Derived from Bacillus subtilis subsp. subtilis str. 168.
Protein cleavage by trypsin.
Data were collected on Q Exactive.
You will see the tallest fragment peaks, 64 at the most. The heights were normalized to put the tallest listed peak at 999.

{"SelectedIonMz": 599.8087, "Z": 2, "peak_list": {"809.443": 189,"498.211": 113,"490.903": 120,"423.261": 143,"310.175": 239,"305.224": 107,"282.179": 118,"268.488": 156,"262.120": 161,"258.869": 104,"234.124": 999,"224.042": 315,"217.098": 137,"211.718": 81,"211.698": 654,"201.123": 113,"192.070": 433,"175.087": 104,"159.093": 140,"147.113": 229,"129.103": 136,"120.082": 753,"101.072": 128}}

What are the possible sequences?
NFQTDAVLYK - secure, 99%

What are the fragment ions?
imm(Q) 101.072
imm(F) 120.082
y1-H2O 129.103
y1 147.113
a2 234.124
b2 262.120
y2 310.175
y3 423.261
y7 809.443

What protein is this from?
Cytochrome c biogenesis protein ResB (resB, P35161), residues 294 to 303.

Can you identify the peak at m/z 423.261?
The ion y3 accounts for m/z 423.261: the last 3 residues (LYK), charge 1+.

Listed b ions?
b2.

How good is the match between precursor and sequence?
Taking 599.8088 as the calculated m/z, the error equals -0.1 ppm.